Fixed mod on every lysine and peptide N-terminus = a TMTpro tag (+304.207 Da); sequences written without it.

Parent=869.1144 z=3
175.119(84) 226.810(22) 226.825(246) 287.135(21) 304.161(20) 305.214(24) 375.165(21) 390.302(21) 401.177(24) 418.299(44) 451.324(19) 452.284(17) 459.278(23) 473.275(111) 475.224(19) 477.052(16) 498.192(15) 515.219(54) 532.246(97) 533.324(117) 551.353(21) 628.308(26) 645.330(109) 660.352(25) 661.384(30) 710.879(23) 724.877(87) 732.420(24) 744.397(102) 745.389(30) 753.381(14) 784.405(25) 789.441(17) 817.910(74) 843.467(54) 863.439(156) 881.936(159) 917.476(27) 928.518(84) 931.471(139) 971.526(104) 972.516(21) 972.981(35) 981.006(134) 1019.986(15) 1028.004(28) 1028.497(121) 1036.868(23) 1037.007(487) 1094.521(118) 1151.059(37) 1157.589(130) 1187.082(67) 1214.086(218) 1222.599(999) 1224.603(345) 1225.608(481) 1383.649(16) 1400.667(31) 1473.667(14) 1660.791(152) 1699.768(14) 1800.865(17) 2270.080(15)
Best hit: LDQAGRPYNEGEQVVIGGNER
Posterior probability: 99%
Calculated mass: 2604.3217 Da
Explained intensity: 53%
Bond coverage: 18 of 20
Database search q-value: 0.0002
Observed mass: 2604.321 Da
Labelled peaks: 175.119 = y1; 304.161 = y2; 475.224 = y4; 532.246 = y5; 645.330 = y6; 744.397 = y7; 843.467 = y8; 971.526 = y9; 1157.589 = y11; 1400.667 = y13; 1660.791 = y15; 972.981 = y18^2+; 1037.007 = y19^2+; 1094.521 = y20^2+; 418.299 = b1; 533.324 = b2; 661.384 = b3; 732.420 = b4; 789.441 = b5; 473.275 = b6^2+; 660.352 = b9^2+; 724.877 = b10^2+; 753.381 = b11^2+; 817.910 = b12^2+; 881.936 = b13^2+; 931.471 = b14^2+; 981.006 = b15^2+; 287.135 = y2-NH3; 401.177 = y3-NH3; 515.219 = y5-NH3; 628.308 = y6-NH3; 1383.649 = y13-NH3; 1028.004 = y19-H2O^2+; 1028.497 = y19-NH3^2+; 928.518 = b6-NH3; 390.302 = a1; 863.439 = precursor-NH3^3+; 375.165 = internal PYN; 305.214 = whole tag

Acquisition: The protein sample was treated with trypsin for digestion. The experiment used Orbitrap Fusion Lumos as its mass spectrometer.